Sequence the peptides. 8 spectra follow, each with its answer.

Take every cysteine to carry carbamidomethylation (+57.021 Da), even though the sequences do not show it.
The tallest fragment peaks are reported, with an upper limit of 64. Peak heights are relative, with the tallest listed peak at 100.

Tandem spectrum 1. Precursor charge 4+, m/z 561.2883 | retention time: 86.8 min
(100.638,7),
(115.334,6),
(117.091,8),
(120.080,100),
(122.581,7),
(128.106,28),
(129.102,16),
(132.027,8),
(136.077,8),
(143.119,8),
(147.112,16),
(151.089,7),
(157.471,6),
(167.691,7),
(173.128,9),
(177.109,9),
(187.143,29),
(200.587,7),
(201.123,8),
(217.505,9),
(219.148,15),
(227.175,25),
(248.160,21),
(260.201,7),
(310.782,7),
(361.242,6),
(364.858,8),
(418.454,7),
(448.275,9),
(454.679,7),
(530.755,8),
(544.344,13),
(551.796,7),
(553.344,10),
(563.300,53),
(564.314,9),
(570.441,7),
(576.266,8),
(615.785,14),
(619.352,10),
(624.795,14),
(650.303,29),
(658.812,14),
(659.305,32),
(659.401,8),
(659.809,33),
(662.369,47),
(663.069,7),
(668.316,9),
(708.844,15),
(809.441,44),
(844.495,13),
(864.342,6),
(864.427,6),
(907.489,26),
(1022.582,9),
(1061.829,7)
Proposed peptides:
1) (+42.01)-LVSNHSLHETSSVFVDSLTK | 90%
Elemental formula: C98H156N26O34; Bonds covered: 7 of 19; Species: Homo sapiens
Fragment assignments: [(120.080, "imm F"), (128.106, "a1"), (129.102, "y1-H2O"), (147.112, "y1"), (173.128, "SL-CO internal"), (201.123, "SL internal"), (227.175, "a2"), (248.160, "y2"), (361.242, "y3"), (448.275, "y4"), (563.300, "y5"), (576.266, "b5-NH3"), (615.785, "b11-NH3^2"), (658.812, "b12-H2O^2"), (659.305, "b12-NH3^2"), (659.809, "b12-NH3^2 iso1"), (662.369, "y6"), (708.844, "b13-NH3^2"), (809.441, "y7")]

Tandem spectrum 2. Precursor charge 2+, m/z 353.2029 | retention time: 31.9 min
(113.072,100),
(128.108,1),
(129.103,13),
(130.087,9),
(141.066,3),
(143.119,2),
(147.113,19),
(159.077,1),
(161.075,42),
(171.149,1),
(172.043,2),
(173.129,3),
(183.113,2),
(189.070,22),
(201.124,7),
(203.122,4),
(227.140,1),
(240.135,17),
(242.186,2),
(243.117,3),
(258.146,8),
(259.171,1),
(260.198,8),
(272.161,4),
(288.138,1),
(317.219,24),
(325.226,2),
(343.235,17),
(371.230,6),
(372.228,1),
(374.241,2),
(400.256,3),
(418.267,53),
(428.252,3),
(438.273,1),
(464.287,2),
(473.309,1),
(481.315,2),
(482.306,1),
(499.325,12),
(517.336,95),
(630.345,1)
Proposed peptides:
1) GMVTGLK | 99%
Elemental formula: C30H56N8O9S; Bonds covered: 5 of 6; Species: Homo sapiens
Fragment assignments: [(129.103, "y1-H2O"), (130.087, "y1-NH3"), (141.066, "TG-H2O internal"), (147.113, "y1"), (159.077, "TG internal"), (161.075, "a2"), (189.070, "b2"), (201.124, "y4-NH3^2"), (240.135, "VTG-H2O internal"), (242.186, "y2-H2O"), (258.146, "VTG internal"), (259.171, "y5^2"), (260.198, "y2"), (272.161, "TGL internal"), (288.138, "b3"), (317.219, "y3"), (371.230, "VTGL internal"), (400.256, "y4-H2O"), (418.267, "y4"), (499.325, "y5-H2O"), (517.336, "y5")]

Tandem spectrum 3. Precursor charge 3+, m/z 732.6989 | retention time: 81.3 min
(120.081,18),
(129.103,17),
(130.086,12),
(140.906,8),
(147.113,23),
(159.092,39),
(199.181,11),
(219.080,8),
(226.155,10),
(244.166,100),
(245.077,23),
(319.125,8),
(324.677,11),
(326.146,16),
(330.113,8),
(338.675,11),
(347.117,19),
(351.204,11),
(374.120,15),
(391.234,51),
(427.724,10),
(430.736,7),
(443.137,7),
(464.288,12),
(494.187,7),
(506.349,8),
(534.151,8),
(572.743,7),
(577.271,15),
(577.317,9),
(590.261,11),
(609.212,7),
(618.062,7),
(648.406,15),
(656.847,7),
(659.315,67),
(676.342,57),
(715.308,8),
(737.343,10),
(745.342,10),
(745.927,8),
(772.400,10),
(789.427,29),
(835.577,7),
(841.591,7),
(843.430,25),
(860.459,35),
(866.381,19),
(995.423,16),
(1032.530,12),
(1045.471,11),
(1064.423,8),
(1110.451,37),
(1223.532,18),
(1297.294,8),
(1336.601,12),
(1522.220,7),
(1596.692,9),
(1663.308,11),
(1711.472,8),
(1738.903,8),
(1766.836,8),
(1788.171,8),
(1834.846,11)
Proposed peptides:
1) PNNPPGVLALLDEECWFPK | 85%
Elemental formula: C101H150N24O29S; Bonds covered: 14 of 18
Fragment assignments: [(120.081, "imm F"), (129.103, "y1-H2O"), (130.086, "y1-NH3"), (147.113, "y1"), (159.092, "imm W"), (226.155, "y2-H2O"), (244.166, "y2"), (245.077, "DE internal"), (326.146, "b3"), (347.117, "CW internal"), (351.204, "PPGV internal"), (374.120, "DEE internal"), (391.234, "y3"), (464.288, "PPGVL internal"), (494.187, "CWF internal"), (534.151, "DEEC internal"), (577.271, "b6"), (577.317, "y4"), (659.315, "b7-NH3"), (676.342, "b7"), (737.343, "y5"), (772.400, "b8-NH3"), (789.427, "b8"), (843.430, "b9-NH3"), (860.459, "b9"), (866.381, "y6"), (995.423, "y7"), (1110.451, "y8"), (1223.532, "y9"), (1336.601, "y10")]

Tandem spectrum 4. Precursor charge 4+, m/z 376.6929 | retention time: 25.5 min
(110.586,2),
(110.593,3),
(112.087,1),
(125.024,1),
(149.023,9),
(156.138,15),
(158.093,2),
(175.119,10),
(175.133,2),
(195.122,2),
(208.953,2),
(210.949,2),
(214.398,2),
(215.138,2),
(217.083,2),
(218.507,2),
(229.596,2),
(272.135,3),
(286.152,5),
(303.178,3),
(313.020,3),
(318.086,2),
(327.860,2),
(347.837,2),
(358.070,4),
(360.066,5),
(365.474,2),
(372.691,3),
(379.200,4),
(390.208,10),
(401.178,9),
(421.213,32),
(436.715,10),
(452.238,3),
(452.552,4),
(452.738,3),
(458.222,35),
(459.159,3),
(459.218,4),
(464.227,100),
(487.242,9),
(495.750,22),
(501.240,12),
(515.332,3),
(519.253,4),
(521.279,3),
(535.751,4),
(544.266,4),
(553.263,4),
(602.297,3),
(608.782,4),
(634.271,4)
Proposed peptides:
1) LERDSLRDESQR | 99%
Elemental formula: C59H102N22O24; Bonds covered: 10 of 11; Species: Homo sapiens
Fragment assignments: [(112.087, "imm R-NH3"), (158.093, "y1-NH3"), (175.119, "y1"), (215.138, "a2"), (217.083, "ES internal"), (272.135, "RD internal"), (286.152, "y2-NH3"), (303.178, "y2"), (390.208, "y3"), (401.178, "ERD internal"), (421.213, "y10^3"), (452.238, "y7^2"), (452.738, "y7^2 iso1"), (464.227, "y11^3"), (487.242, "y8-NH3^2"), (495.750, "y8^2"), (501.240, "y4-H2O"), (519.253, "y4"), (544.266, "y9-H2O^2"), (553.263, "y9^2"), (634.271, "y5")]

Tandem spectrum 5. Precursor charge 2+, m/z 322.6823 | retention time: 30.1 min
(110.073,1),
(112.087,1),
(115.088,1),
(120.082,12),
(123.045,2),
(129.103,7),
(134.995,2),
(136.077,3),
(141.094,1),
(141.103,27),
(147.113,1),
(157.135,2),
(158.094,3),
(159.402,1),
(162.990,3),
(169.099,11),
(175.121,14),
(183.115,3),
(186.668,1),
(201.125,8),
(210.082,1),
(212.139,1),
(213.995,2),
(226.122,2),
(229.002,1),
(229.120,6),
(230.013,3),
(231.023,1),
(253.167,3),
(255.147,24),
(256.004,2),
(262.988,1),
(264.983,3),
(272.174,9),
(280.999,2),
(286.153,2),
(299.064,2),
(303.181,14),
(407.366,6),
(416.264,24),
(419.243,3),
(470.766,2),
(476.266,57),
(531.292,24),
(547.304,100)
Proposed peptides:
1) PAGFPR | 98%
Elemental formula: C30H45N9O7; Bonds covered: 5 of 5; Species: Homo sapiens
Fragment assignments: [(112.087, "imm R-NH3"), (120.082, "imm F"), (141.103, "a2"), (158.094, "y1-NH3"), (169.099, "b2"), (175.121, "y1"), (226.122, "b3"), (255.147, "y2-NH3"), (272.174, "y2"), (419.243, "y3"), (476.266, "y4"), (547.304, "y5")]

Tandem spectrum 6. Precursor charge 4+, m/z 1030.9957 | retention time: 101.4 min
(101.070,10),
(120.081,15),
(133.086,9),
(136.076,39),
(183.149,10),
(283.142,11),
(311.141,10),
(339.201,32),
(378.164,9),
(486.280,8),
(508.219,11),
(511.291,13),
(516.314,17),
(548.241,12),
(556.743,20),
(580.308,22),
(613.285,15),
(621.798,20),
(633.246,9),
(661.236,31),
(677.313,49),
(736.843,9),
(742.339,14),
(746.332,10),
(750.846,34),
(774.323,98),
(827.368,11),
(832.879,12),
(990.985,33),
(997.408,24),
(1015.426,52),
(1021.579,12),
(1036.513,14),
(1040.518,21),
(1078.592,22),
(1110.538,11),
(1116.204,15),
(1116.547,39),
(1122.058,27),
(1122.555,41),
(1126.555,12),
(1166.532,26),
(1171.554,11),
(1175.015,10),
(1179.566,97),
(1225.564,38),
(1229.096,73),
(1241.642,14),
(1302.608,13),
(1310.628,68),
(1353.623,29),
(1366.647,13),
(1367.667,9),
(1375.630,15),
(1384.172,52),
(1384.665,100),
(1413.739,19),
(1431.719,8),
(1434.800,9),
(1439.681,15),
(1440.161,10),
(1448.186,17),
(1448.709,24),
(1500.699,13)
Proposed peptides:
1) YDNMHIPGSPLQFYVDYVNCGHVTAYGPGLTHGVVNK as its M+1 isotope | 90%
Elemental formula: C186H271N49O54S2; Bonds covered: 17 of 36; Species: Homo sapiens
Fragment assignments: [(101.070, "imm Q"), (120.081, "imm F"), (136.076, "imm Y"), (339.201, "PLQ internal"), (378.164, "YVD internal"), (508.219, "b9^2"), (511.291, "y10^2"), (516.314, "y5"), (556.743, "b10^2"), (580.308, "PGSPLQ internal"), (613.285, "b11^2"), (633.246, "a5"), (661.236, "b5"), (677.313, "b12^2"), (742.339, "b13-NH3^2"), (750.846, "b13^2"), (774.323, "b6"), (990.985, "y19^2"), (997.408, "b9-H2O"), (1015.426, "b9"), (1021.579, "y10"), (1040.518, "y20^2"), (1078.592, "y11"), (1116.204, "y31^3"), (1116.547, "y31^3 iso1"), (1122.058, "y21^2"), (1122.555, "y21^2 iso1"), (1179.566, "y22^2"), (1225.564, "b11"), (1229.096, "y23^2"), (1310.628, "y24^2"), (1353.623, "b12"), (1384.172, "y25^2"), (1384.665, "y25^2 iso1"), (1413.739, "y14"), (1439.681, "y26-NH3^2"), (1440.161, "b25^2"), (1448.186, "y26^2"), (1500.699, "b13")]

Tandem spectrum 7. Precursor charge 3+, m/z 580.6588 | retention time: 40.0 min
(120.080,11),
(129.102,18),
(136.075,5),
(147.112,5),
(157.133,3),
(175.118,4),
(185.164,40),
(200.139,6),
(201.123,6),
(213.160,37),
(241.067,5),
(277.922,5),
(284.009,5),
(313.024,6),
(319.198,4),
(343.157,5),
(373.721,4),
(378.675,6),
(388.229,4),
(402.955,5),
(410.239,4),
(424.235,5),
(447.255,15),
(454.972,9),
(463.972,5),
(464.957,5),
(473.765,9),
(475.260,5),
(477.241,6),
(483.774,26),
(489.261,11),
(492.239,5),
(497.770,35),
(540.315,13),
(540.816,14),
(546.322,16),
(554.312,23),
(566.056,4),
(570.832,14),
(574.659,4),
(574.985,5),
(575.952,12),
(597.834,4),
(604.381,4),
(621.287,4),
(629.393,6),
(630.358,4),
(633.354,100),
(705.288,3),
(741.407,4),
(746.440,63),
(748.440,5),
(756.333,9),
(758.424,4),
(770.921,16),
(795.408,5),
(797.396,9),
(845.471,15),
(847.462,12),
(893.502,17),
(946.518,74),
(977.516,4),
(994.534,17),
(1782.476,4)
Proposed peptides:
1) AKKIYNEFISVQATK | 99%
Elemental formula: C80H130N20O23; Bonds covered: 9 of 14; Species: Homo sapiens
Fragment assignments: [(120.080, "imm F"), (129.102, "y1-H2O"), (136.075, "imm Y"), (147.112, "y1"), (200.139, "b2"), (201.123, "IS internal"), (319.198, "y3"), (373.721, "y7^2"), (424.235, "b7^2"), (447.255, "y4"), (489.261, "b8-NH3^2"), (497.770, "b8^2"), (546.322, "y5"), (554.312, "b9^2"), (574.659, "prec-H2O^3"), (574.985, "prec-NH3^3"), (597.834, "b10^2"), (604.381, "b5"), (633.354, "y6"), (746.440, "y7"), (770.921, "y13^2"), (847.462, "b7"), (893.502, "y8"), (977.516, "b8-NH3"), (994.534, "b8")]

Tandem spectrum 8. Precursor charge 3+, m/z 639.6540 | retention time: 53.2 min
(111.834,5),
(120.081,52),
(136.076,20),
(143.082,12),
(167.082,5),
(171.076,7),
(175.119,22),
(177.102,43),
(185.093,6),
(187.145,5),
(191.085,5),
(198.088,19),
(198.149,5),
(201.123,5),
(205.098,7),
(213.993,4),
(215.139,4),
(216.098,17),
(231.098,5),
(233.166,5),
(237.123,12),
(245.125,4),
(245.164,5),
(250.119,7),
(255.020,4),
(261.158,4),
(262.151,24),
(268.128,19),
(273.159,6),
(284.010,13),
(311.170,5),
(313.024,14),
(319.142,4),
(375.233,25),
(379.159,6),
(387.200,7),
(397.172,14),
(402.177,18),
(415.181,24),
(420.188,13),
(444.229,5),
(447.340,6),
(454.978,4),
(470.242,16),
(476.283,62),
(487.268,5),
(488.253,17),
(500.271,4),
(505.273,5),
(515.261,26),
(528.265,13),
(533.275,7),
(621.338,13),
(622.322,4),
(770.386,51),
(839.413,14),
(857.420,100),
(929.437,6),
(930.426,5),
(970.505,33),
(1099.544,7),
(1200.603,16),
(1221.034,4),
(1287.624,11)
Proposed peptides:
1) GFNTLPSTEISMYTLSR | 99%
Elemental formula: C84H133N21O28S; Bonds covered: 14 of 16; Species: Homo sapiens
Fragment assignments: [(120.081, "imm F"), (136.076, "imm Y"), (167.082, "PS-H2O internal"), (175.119, "y1"), (177.102, "a2"), (185.093, "PS internal"), (187.145, "TL-CO internal"), (198.088, "NT-H2O internal"), (201.123, "IS internal"), (205.098, "b2"), (215.139, "TL internal"), (216.098, "NT internal"), (231.098, "TE internal"), (245.125, "y2-NH3"), (262.151, "y2"), (311.170, "y5-H2O^2"), (319.142, "b3"), (375.233, "y3"), (402.177, "b4-H2O"), (415.181, "PSTE internal"), (420.188, "b4"), (476.283, "y4"), (505.273, "a5"), (515.261, "b5-H2O"), (528.265, "PSTEI internal"), (533.275, "b5"), (621.338, "y5-H2O"), (622.322, "y5-NH3"), (770.386, "y6"), (839.413, "y7-H2O"), (857.420, "y7"), (929.437, "b9-H2O"), (930.426, "b9-NH3"), (970.505, "y8"), (1099.544, "y9"), (1200.603, "y10"), (1287.624, "y11")]

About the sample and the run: The origin of the sample is Homo sapiens. Cleaved with trypsin. The peptide ions were fragmented by HCD.